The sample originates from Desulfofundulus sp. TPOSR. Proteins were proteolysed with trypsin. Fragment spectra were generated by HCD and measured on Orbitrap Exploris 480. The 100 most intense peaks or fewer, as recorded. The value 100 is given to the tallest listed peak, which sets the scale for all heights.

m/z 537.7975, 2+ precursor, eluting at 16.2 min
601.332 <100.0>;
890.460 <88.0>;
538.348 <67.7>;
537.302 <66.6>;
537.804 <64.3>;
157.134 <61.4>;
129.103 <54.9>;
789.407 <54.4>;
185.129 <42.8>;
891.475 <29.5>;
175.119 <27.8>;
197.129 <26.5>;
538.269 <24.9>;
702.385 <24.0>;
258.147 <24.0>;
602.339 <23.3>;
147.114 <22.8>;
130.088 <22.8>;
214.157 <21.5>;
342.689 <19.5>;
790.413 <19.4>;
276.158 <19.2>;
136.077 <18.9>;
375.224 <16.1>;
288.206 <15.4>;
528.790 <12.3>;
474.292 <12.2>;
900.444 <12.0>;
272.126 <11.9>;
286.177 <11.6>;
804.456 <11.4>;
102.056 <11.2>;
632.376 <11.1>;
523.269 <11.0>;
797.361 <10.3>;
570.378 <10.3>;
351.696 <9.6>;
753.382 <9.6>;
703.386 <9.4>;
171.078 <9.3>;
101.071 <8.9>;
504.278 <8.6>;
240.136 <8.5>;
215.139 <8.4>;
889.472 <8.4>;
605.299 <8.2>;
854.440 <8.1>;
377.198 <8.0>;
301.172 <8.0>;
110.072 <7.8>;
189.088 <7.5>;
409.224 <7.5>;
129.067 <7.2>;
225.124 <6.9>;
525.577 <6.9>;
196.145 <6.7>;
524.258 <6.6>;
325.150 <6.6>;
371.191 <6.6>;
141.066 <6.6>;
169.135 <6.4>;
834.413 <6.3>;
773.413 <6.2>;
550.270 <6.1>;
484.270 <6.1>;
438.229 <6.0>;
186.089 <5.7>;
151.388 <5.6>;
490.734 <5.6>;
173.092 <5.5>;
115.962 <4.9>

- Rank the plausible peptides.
  ALTSTPSEIR (99%)

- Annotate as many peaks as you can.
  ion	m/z
imm. E	102.056
a2+	157.134
int TS-H2O	171.078
y1+	175.119
b2+	185.129
int TS	189.088
int LT-H2O	197.129
int LT	215.139
b3+	286.177
y2+	288.206
y5++	301.172
y6-H2O++	342.689
y6++	351.696
y4+	504.278
precursor-H2O++	528.790
y5+	601.332
y5+ iso1	602.339
y6+	702.385
y6+ iso1	703.386
y7+	789.407
y7+ iso1	790.413
y8+	890.460

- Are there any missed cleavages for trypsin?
  None were missed.

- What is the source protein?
  Galactose-1-phosphate uridylyltransferase (SAMN02745219_00899, A0A1M6DGM1, Desulfofundulus thermosubterraneus), residues 22 to 31.

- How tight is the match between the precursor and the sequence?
  The calculated m/z equals 537.7931; accordingly, the error equals +8.1 ppm.

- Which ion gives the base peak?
  Ion: y5+. m/z: 601.332. Corresponds to the last 5 residues (PSEIR), charge 1+.